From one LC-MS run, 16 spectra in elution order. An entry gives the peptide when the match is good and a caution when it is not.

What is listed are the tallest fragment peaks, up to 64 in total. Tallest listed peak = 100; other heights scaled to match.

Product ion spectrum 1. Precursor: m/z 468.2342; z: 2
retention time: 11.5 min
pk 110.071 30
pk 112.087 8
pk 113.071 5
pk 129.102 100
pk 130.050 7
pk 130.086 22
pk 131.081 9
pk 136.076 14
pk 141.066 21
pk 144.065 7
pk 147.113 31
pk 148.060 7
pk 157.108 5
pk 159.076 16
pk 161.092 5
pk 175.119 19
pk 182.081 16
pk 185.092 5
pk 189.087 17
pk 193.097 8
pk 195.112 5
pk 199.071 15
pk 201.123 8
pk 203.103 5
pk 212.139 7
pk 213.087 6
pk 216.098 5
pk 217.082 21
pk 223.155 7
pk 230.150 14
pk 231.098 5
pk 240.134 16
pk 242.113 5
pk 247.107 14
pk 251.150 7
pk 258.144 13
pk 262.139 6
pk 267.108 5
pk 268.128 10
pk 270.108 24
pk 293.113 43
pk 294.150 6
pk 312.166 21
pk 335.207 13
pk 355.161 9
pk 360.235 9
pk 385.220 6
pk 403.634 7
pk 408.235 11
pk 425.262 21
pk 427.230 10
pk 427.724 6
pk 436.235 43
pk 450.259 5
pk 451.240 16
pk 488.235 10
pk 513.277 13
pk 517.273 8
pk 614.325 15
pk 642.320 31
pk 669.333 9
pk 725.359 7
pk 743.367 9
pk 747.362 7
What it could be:
1) RDLQEM(+15.99)K - about even
Fragment matches:
y(1): 147.113
y(2): 294.150
b(3): 385.220
b(4): 513.277
b(5): 642.320
y(1)-H2O: 129.102
y(1)-NH3: 130.086
y(2)-CH4SO: 230.150
b(6)-CH4SO: 725.359
a(5): 614.325
p-CH4SO^2+: 436.235
immonium R-NH3: 112.087

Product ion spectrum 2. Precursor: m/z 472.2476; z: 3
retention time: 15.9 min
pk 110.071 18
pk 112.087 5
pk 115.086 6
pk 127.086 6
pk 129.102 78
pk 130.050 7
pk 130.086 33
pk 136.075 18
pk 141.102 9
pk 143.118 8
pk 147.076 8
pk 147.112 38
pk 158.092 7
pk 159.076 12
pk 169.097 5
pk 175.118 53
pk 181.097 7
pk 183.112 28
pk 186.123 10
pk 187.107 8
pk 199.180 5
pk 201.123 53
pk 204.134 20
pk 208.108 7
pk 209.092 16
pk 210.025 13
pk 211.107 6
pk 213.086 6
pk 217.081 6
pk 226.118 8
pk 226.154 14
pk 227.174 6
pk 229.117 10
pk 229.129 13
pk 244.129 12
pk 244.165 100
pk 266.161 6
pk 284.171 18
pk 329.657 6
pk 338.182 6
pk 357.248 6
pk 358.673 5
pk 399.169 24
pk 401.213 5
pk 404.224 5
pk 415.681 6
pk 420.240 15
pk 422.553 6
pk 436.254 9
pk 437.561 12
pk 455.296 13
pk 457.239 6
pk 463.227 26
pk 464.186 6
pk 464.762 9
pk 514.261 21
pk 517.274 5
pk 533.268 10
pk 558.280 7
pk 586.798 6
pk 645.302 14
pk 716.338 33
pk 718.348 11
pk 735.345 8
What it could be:
1) NKD(+57.02)EPQRETLK - less likely
2) NKDE(+57.02)PQRETLK - less likely
3) NKDEPQRE(+57.02)TLK - less likely
Too few site-determining ions to place the modification firmly.
Fragment matches for the leading candidate:
y(1): 147.112
y(7)^2+: 436.254
y(9)^2+: 586.798
b(7)^2+: 463.227
y(1)-H2O: 129.102
y(1)-NH3: 130.086
b(2)-NH3: 226.118
immonium R-NH3: 112.087

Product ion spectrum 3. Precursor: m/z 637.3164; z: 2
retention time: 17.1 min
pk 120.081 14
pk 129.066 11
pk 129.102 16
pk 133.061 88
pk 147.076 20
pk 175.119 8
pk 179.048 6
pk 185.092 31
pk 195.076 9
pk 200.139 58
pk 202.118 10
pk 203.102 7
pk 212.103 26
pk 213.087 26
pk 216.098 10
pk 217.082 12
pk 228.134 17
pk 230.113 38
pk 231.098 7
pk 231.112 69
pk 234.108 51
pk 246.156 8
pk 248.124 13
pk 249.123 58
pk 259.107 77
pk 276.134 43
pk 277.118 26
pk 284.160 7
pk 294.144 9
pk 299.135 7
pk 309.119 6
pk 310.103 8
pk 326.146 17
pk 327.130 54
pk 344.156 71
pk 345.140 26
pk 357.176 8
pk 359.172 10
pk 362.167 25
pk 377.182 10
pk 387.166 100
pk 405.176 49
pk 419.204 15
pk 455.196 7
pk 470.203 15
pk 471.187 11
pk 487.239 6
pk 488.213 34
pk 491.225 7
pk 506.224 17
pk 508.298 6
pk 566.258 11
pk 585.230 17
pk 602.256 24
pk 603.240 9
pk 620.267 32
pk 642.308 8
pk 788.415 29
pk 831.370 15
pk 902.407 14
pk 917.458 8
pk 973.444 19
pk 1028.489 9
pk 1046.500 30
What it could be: no reliable match

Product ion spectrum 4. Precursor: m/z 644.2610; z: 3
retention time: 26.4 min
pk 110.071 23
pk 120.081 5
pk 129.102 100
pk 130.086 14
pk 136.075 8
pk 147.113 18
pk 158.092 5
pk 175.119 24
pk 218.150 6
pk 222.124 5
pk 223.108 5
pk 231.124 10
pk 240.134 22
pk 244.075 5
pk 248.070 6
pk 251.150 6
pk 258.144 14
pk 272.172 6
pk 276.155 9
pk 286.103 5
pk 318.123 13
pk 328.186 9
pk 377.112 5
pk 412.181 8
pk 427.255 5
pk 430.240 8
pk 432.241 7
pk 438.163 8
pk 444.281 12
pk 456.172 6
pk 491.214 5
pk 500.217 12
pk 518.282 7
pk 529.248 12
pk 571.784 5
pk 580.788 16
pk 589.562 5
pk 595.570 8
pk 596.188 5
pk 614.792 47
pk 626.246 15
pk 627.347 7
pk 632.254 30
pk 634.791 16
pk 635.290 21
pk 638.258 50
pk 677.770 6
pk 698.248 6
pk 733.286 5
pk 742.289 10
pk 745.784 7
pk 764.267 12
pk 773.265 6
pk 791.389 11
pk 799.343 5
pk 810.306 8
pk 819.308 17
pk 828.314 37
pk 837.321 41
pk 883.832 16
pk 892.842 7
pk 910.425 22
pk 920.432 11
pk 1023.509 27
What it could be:
1) EKGDEEEDGEEKLEEK + a calcium ion in place of two protons (+37.947 Da) (site open) - about even
Fragment matches:
y(1): 147.113
y(2): 276.155
y(4): 518.282
y(8)^2+: 500.217
y(14)^2+: 837.321
b(2): 258.144
b(14)^2+: 828.314
b(15)^2+: 892.842
y(1)-H2O: 129.102
y(1)-NH3: 130.086
y(8)-H2O^2+: 491.214
y(11)-H2O^2+: 677.770
y(12)-H2O^2+: 742.289
b(2)-H2O: 240.134
b(4)-H2O: 412.181
b(12)-H2O^2+: 698.248
b(14)-H2O^2+: 819.308
b(15)-H2O^2+: 883.832
p-H2O^3+: 638.258

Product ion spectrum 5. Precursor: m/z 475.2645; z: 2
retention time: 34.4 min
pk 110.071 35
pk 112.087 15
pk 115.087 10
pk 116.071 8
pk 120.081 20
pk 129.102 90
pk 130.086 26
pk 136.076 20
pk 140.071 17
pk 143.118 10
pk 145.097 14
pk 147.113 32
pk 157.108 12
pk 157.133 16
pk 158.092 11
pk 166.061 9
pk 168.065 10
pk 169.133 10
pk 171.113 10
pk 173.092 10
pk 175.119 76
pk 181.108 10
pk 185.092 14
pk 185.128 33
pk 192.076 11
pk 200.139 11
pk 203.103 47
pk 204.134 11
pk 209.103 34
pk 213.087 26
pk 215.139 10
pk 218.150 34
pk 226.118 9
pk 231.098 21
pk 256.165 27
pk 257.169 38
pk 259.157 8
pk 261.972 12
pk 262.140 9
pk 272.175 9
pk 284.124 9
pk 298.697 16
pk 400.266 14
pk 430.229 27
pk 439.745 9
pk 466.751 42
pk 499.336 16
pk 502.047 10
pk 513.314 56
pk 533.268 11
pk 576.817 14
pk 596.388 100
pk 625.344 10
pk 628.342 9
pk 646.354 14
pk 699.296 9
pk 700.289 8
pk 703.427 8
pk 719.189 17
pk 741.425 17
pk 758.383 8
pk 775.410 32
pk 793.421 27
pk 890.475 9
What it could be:
1) RFIVGSDR - almost certain
Modified residues: none | Elemental formula: C41H68N14O12 | Cleavages seen: 4 of 7 | Stretches of unproven order: V4-D7
Fragment matches:
y(1): 175.119
y(5): 533.268
y(6): 646.354
y(7): 793.421
b(7): 775.410
y(1)-H2O: 157.108
y(1)-NH3: 158.092
y(6)-H2O: 628.342
b(7)-NH3: 758.383
p-NH3^2+: 466.751
immonium R-NH3: 112.087
immonium F: 120.081

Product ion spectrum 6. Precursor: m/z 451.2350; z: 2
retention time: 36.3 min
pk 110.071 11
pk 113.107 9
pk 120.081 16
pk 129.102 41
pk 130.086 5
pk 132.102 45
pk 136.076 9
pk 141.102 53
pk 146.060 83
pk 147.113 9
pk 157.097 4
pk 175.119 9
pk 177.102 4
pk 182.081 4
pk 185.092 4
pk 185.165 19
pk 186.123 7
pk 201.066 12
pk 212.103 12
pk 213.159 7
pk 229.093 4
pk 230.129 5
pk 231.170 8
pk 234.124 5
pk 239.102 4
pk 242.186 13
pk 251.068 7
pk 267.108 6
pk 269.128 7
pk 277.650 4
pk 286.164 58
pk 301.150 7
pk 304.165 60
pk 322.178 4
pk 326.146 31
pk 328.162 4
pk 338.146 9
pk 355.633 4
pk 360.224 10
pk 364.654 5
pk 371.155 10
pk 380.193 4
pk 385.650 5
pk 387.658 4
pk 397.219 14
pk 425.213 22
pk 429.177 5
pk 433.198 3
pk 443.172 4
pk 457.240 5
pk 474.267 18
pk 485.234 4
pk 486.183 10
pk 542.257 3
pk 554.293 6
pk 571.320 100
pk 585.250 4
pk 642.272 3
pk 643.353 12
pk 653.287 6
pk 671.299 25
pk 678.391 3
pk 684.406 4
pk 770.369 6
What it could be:
1) GKDPSGEVL - highly likely
Modified residues: none | Elemental formula: C38H64N10O15 | Cleavages seen: 6 of 8 | Stretches of unproven order: G1-K2, P4-S5
Fragment matches:
y(1): 132.102
y(2): 231.170
b(2): 186.123
b(3): 301.150
b(5): 485.234
b(6): 542.257
b(7): 671.299
b(8): 770.369
y(2)-H2O: 213.159
b(4)-H2O: 380.193
b(7)-H2O: 653.287
a(5): 457.240

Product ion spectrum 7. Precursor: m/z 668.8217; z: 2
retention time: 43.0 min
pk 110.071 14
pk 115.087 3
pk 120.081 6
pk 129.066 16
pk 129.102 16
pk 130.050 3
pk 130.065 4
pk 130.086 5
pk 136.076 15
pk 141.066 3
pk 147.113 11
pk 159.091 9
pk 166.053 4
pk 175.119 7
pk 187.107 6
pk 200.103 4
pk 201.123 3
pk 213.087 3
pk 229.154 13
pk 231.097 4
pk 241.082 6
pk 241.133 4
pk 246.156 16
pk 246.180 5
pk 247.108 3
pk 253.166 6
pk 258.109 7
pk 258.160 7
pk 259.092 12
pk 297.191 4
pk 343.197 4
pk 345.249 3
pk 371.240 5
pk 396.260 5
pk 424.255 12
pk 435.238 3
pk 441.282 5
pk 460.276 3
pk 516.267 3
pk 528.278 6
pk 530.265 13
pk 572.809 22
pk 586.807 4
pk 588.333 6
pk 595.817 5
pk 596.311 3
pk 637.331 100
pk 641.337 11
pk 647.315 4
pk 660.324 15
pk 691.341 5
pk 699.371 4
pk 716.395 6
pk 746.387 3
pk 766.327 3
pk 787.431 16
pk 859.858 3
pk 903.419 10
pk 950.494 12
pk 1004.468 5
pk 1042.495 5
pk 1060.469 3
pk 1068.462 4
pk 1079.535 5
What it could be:
1) GAEEYAQQDVVK - almost certain
Modified residues: none | Elemental formula: C57H89N15O22 | Cleavages seen: 10 of 11 | Stretches of unproven order: G1-A2
Fragment matches:
y(1): 147.113
y(2): 246.180
y(3): 345.249
y(4): 460.276
y(5): 588.333
y(6): 716.395
y(7): 787.431
y(8): 950.494
y(9): 1079.535
b(2): 129.066
b(3): 258.109
y(1)-H2O: 129.102
y(1)-NH3: 130.086
y(2)-NH3: 229.154
y(6)-NH3: 699.371
immonium Y: 136.076

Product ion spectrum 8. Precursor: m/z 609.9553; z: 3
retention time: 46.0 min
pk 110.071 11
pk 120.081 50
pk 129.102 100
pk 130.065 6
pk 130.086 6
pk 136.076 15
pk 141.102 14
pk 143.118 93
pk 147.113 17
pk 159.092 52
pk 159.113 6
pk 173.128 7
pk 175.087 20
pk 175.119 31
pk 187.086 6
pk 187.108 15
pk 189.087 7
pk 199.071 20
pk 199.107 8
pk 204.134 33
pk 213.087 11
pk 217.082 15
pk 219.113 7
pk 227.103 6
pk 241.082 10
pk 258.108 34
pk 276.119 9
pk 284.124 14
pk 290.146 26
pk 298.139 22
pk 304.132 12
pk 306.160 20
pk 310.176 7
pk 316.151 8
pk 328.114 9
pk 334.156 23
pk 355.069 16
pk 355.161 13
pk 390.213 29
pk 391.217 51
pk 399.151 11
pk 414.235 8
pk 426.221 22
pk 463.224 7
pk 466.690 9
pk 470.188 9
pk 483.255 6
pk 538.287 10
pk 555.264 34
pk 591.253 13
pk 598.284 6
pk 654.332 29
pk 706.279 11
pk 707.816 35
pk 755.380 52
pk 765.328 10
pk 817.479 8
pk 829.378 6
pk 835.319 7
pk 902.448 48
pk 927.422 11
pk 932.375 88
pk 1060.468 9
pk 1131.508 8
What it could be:
1) (+57.02)-IKDPDAAKPEDWDDR - more likely than not
Fragment matches:
y(1): 175.119
y(2): 290.146
y(4): 591.253
y(5): 706.279
y(6): 835.319
y(7): 932.375
y(7)^2+: 466.690
y(8): 1060.468
y(9): 1131.508
y(12)^2+: 707.816
y(13)^2+: 765.328
y(14)^2+: 829.378
b(3): 414.235
b(2)-H2O^2+: 141.102
b(3)-NH3^2+: 199.107
a(1): 143.118
DAA internal: 258.108
PDA internal: 284.124
DPD internal: 328.114
PDAA internal: 355.161
DPDA internal: 399.151
PDAAK internal: 483.255
immonium W: 159.092

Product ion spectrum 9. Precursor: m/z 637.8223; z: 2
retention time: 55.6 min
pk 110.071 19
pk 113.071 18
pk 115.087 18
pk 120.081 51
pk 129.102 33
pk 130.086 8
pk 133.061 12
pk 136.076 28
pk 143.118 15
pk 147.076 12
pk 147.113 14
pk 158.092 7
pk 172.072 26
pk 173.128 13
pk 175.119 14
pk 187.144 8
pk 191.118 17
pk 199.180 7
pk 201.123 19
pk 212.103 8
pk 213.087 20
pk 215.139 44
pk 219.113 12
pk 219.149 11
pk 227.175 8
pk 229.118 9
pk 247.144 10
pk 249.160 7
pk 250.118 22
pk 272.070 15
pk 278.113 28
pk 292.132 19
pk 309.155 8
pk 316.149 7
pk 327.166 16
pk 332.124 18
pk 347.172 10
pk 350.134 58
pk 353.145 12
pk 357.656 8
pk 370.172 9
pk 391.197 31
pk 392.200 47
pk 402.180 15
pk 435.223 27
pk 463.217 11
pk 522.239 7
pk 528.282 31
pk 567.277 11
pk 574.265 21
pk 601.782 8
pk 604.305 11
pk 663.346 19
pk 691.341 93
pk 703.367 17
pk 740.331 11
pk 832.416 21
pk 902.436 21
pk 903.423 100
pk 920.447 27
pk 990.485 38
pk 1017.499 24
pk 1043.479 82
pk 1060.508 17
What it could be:
1) GNLSAEVEQATR - highly likely
Modified residues: none | Elemental formula: C51H87N17O21 | Cleavages seen: 6 of 11 | Stretches of unproven order: G1-N2, S4-A5, E8-T11
Fragment matches:
y(1): 175.119
y(5): 604.305
y(6): 703.367
y(7): 832.416
y(9): 990.485
b(2): 172.072
y(1)-NH3: 158.092

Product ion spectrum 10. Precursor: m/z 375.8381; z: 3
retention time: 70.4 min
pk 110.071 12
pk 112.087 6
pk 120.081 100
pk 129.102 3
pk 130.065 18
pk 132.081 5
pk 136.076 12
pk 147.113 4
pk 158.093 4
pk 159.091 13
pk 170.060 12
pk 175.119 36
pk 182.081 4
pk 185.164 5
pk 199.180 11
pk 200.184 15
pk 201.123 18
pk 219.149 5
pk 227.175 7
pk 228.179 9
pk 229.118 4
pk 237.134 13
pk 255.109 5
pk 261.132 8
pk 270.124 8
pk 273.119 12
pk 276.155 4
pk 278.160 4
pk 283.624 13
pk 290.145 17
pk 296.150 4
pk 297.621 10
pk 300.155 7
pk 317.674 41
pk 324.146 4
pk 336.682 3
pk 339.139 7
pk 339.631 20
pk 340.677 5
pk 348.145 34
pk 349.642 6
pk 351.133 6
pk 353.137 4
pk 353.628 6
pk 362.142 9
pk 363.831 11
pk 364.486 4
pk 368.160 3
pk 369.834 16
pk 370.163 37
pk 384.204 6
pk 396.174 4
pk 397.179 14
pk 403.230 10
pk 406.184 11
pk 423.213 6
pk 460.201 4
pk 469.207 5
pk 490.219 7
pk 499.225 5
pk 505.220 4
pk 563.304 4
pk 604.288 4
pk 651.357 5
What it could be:
1) QWLQEIDR plus a calcium ion in place of two protons (+37.947 Da), site not determined - highly likely
Fragment matches:
y(1): 175.119
y(2): 290.145
y(3): 403.230
y(5)^2+: 349.642
y(6)^2+: 406.184
y(7)^2+: 499.225
y(1)-NH3: 158.093
y(2)-NH3: 273.119
y(6)-H2O^2+: 397.179
y(7)-H2O^2+: 490.219
p-H2O^3+: 369.834
p-NH3^3+: 370.163
immonium R-NH3: 112.087
immonium W: 159.091

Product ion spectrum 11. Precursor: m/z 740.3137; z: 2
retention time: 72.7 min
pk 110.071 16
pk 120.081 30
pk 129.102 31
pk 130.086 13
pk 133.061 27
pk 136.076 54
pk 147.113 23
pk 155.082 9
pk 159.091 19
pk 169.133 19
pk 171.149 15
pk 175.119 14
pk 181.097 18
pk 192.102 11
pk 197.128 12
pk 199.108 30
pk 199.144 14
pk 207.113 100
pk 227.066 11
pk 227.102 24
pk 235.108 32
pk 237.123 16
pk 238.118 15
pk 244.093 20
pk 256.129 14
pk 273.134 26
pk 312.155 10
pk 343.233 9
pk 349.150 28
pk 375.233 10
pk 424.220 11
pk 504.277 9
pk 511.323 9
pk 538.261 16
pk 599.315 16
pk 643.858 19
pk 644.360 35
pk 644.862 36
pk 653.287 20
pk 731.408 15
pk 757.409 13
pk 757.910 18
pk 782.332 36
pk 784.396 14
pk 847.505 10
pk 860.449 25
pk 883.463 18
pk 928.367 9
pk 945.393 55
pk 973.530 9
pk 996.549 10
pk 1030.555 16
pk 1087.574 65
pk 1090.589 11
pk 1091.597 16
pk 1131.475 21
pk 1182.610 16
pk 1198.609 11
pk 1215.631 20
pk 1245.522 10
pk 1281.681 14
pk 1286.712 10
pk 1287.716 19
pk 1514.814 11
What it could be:
1) SFNWYEDNNYK - almost certain
Modified residues: none | Elemental formula: C68H86N16O22 | Cleavages seen: 8 of 10 | Stretches of unproven order: S1-F2, N9-Y10
Fragment matches:
y(1): 147.113
y(3): 424.220
y(4): 538.261
y(5): 653.287
y(6): 782.332
y(7): 945.393
y(8): 1131.475
y(9): 1245.522
b(2): 235.108
b(3): 349.150
y(1)-H2O: 129.102
y(1)-NH3: 130.086
y(7)-NH3: 928.367
a(2): 207.113
immonium F: 120.081
immonium Y: 136.076
immonium W: 159.091

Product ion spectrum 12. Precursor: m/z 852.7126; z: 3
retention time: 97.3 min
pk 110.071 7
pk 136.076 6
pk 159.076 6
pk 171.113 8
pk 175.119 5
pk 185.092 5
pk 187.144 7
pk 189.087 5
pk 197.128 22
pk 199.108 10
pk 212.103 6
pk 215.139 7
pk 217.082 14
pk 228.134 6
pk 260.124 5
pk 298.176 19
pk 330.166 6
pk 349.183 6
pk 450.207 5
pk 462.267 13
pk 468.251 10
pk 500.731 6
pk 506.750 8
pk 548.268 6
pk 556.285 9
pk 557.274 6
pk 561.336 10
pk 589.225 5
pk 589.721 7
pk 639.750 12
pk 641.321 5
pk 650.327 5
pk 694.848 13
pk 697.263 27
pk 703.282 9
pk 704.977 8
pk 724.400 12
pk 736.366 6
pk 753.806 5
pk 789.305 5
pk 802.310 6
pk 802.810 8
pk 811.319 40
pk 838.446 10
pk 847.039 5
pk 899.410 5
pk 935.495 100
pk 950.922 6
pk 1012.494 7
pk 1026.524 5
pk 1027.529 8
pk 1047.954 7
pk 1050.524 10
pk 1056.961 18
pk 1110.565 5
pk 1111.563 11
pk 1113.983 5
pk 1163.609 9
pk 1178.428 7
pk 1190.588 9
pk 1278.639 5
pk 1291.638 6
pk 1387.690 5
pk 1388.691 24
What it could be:
1) TDLNPDNLQGGDDLDPNYVLSSR, carrying a potassium ion in place of a proton (+37.956 Da) at an undetermined site - highly likely
Fragment matches:
y(1): 175.119
y(3): 349.183
y(4): 462.267
y(5): 561.336
y(6): 724.400
y(7): 838.446
y(8): 935.495
y(8)^2+: 468.251
y(9): 1050.524
y(10): 1163.609
y(11): 1278.639
y(17)^2+: 950.922
y(19)^2+: 1056.961
y(20)^2+: 1113.983
b(2): 217.082
b(3): 330.166
y(19)-H2O^2+: 1047.954
a(2): 189.087
p-NH3^3+: 847.039
immonium Y: 136.076

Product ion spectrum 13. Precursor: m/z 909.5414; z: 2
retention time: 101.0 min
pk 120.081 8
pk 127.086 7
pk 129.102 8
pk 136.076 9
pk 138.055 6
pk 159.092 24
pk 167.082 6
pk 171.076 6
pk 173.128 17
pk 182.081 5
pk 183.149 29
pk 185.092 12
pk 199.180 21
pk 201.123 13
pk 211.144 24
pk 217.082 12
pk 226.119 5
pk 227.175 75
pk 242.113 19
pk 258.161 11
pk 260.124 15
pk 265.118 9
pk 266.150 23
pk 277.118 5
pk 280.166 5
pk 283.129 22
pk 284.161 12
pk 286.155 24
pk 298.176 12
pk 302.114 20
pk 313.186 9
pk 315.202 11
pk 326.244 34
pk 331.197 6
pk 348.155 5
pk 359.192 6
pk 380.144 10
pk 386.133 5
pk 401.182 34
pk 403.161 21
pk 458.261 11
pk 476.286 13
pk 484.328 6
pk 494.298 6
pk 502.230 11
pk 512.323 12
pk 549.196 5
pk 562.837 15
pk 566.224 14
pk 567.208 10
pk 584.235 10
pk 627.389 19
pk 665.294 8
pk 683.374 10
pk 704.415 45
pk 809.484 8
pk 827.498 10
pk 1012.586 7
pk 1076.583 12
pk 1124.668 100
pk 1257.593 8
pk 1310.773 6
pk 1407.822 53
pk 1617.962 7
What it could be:
1) TVPLPSVPSISLPSKPAK - highly likely
Modified residues: none | Elemental formula: C84H144N20O24 | Cleavages seen: 7 of 17 | Stretches of unproven order: T1-V2, S6-V7, P8-I10, S11-K15, P16-K18
Fragment matches:
y(3): 315.202
y(8): 827.498
y(11): 1124.668
y(11)^2+: 562.837
y(13): 1310.773
y(14): 1407.822
y(14)^2+: 704.415
y(16): 1617.962
y(16)^2+: 809.484
b(2): 201.123
b(3): 298.176
y(1)-H2O: 129.102
y(5)-H2O: 512.323
b(3)-H2O: 280.166
a(2): 173.128
PSV-H2O internal: 266.150
PSV internal: 284.161
PSK internal: 313.186
PLPSV internal: 494.298

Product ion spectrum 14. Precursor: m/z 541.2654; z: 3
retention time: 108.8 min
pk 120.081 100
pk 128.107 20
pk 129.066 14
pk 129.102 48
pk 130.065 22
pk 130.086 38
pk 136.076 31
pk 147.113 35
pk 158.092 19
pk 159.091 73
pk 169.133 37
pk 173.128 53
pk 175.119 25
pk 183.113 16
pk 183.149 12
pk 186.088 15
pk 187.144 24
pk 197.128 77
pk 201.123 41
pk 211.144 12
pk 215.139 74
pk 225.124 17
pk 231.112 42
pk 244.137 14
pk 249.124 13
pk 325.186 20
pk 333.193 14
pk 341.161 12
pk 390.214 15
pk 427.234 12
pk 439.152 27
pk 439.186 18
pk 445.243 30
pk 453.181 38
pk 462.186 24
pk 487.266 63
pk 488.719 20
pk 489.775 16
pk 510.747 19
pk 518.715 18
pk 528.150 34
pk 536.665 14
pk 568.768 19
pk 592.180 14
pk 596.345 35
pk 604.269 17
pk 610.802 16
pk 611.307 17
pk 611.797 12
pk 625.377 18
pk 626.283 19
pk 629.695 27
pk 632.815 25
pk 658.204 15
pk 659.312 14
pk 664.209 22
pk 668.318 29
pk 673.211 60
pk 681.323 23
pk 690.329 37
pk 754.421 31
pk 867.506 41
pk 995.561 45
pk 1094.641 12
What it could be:
1) ELDSITPEVLPGWK with a calcium ion in place of two protons (+37.947 Da); the site is not settled - highly likely
Fragment matches:
y(1): 147.113
y(2): 333.193
y(3): 390.214
y(4): 487.266
y(4)^2+: 244.137
y(11)^2+: 632.815
y(12)^2+: 690.329
y(1)-H2O: 129.102
y(1)-NH3: 130.086
y(12)-H2O^2+: 681.323
b(2)-H2O: 225.124
a(2): 215.139
PGW internal: 341.161
immonium W: 159.091

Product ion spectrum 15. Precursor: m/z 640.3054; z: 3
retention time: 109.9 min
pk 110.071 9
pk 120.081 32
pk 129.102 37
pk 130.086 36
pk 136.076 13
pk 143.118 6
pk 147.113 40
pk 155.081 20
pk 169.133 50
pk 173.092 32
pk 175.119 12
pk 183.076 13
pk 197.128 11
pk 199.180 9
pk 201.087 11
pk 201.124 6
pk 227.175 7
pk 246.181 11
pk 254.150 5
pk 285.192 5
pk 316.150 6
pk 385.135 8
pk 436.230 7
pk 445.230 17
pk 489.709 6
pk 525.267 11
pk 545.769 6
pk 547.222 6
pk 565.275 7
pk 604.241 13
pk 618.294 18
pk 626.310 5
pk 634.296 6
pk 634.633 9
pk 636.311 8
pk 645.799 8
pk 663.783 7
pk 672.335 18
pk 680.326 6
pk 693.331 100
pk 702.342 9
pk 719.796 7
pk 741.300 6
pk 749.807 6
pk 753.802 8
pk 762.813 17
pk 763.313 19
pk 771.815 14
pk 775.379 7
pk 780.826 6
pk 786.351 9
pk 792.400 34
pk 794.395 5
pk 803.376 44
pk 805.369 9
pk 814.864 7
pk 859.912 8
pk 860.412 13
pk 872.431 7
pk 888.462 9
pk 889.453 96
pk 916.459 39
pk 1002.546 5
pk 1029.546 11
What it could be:
1) EASDIILTDDNFTSIVK, carrying a potassium ion in place of a proton (+37.956 Da) at an undetermined site - about even
Fragment matches:
y(1): 147.113
y(2): 246.181
y(11)^2+: 645.799
y(12)^2+: 702.342
y(15)^2+: 859.912
b(2): 201.087
y(1)-H2O: 129.102
y(1)-NH3: 130.086
y(12)-H2O^2+: 693.331
b(2)-H2O: 183.076
b(4)-H2O: 385.135
a(2): 173.092
p-H2O^3+: 634.296
p-NH3^3+: 634.633
SDI internal: 316.150
immonium F: 120.081
y(15)^2+ isotope: 860.412

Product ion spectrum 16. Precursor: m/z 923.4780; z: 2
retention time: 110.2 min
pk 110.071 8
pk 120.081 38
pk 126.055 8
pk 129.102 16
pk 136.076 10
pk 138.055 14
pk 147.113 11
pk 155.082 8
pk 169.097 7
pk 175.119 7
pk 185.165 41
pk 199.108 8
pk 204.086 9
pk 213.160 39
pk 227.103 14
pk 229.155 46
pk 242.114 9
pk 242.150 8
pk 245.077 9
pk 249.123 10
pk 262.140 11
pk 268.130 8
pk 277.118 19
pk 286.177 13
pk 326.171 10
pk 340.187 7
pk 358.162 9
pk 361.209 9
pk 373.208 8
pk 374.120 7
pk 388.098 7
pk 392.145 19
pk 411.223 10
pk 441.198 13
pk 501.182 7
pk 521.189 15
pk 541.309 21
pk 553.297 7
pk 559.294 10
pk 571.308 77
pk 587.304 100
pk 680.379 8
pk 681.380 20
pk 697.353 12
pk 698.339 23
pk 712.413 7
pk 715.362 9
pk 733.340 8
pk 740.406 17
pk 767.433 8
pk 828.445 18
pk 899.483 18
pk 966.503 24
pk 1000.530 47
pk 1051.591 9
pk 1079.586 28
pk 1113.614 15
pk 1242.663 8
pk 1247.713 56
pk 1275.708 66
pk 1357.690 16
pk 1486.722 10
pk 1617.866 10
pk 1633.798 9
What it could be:
1) LVFEDEITALQPEVDK - almost certain
Modified residues: none | Elemental formula: C83H132N18O29 | Cleavages seen: 13 of 15 | Stretches of unproven order: L1-V2, P12-E13
Fragment matches:
y(1): 147.113
y(2): 262.140
y(3): 361.209
y(5): 587.304
y(6): 715.362
y(7): 828.445
y(8): 899.483
y(9): 1000.530
y(10): 1113.614
y(11): 1242.663
y(12): 1357.690
y(13): 1486.722
y(14): 1633.798
b(2): 213.160
b(6): 733.340
y(1)-H2O: 129.102
y(6)-H2O: 697.353
y(6)-NH3: 698.339
a(2): 185.165
ITA internal: 286.177
PEV internal: 326.171
DEI internal: 358.162
EDE internal: 374.120
FED internal: 392.145
PEVD internal: 441.198
FEDE internal: 521.189
immonium F: 120.081

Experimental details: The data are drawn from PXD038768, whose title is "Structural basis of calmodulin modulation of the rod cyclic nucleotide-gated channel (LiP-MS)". Sampled organism(s): Bos taurus. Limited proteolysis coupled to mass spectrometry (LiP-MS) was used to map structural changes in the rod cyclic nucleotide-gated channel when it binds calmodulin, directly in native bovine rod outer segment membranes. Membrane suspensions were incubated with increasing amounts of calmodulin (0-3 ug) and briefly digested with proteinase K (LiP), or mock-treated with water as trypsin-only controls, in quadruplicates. Sample details: material: rod outer segment membranes. Digested with trypsin. How were the spectra acquired? On Orbitrap Exploris 480, using HCD.